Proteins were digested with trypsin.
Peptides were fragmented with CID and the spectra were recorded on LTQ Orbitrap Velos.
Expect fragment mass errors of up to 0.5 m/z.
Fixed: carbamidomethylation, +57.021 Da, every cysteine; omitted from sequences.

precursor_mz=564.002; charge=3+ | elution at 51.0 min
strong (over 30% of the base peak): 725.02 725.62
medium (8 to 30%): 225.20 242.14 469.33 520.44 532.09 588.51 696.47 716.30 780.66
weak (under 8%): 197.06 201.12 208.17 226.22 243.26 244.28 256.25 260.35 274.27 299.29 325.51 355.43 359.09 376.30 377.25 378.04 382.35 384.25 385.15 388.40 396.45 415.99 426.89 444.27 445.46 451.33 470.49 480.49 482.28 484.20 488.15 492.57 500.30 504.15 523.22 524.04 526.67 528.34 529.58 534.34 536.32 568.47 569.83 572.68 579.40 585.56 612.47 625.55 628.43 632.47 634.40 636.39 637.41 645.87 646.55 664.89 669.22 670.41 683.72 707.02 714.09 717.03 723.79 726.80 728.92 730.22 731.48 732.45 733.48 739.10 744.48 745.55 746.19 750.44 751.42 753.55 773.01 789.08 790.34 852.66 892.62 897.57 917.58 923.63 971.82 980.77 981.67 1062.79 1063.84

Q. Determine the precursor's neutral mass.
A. In daltons, 1688.984, from (m/z − 1.00728) × 3.

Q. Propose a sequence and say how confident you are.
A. LQGTDIPLVGKVPQPK
Chance of being right: 0.99

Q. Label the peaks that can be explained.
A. 225.20: b2-NH3 | 242.14: b2 | 244.28: y2 | 299.29: b3 | 469.33: y4 | 470.49: y4 iso1 | 520.44: y15-H2O+++ | 532.09: y10++ | 568.47: y5 | 588.51: y11++ | 696.47: y6 | 716.30: y14-H2O++ or y14-NH3++ | 725.02: y14++ | 753.55: y7 | 789.08: y15++ | 852.66: y8 | 1062.79: y10 | 1063.84: y10 iso1

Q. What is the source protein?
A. Zinc finger C2HC-type containing 1B (ZC2HC1B, A0A8D1DCC3), residues 55 to 70.

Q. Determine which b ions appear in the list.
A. b2 and b3.